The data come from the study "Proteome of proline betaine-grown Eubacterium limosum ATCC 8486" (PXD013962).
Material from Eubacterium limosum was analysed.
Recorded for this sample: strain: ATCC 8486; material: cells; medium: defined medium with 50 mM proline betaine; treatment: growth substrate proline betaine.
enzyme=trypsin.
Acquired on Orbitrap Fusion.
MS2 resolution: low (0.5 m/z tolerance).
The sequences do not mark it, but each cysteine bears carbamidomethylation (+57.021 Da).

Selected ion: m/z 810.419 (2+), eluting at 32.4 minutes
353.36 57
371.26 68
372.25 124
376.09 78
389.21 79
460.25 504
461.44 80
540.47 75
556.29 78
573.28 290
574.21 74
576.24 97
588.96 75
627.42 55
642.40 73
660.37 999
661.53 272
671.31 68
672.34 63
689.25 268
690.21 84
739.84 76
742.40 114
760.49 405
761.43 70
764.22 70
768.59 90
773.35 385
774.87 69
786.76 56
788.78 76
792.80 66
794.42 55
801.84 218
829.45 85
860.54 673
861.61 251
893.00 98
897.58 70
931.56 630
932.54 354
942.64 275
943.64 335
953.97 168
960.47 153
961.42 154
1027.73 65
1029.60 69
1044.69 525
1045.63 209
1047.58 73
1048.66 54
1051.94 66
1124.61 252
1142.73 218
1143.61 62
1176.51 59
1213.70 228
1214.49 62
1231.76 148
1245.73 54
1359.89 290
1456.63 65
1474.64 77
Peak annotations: y3 +QNK = 389.21, y4 +A = 460.25, y5 +I = 573.28, y6 +S = 660.37, y7 +I = 773.35, y8 +S = 860.54, y9 +A = 931.56, y10 +L = 1044.69, b3 +MED = 376.09, b5 +SL = 576.24, b6 +L = 689.25, b7 +A = 760.49, b9 +SI = 960.47, b10 +S = 1047.58, b12 +IA = 1231.76, y3-H2O = 371.26, y3-NH3 = 372.25, y5-NH3 = 556.29, y6-H2O = 642.40, y10-NH3 = 1027.73, b6-H2O = 671.31, b7-H2O = 742.40, b8-H2O = 829.45, b9-H2O = 942.64, b10-H2O = 1029.60, b11-H2O = 1142.73, b12-H2O = 1213.70, b14-NH3 = 1456.63, y13 or b13 = 1359.89, y4 M+1 = 461.44, y5 M+1 = 574.21, y6 M+1 = 661.53, b6 M+1 = 690.21, b7 M+1 = 761.43, y8 M+1 = 861.61, y9 M+1 = 932.54, y10 M+1 = 1045.63, b10 M+1 = 1048.66, b11-H2O M+1 = 1143.61
Interpretation: MEDSLLASISIAQNK (prob. 99%)
Modified residues: none; Calculated monoisotopic mass: 1618.8236 Da; Backbone bonds with an ion: 9 of 14; Organism: Eubacterium limosum; Neutral mass: 1618.823 Da; Residues whose order the peaks leave open: M1-D3, S4-L5, Q13-K15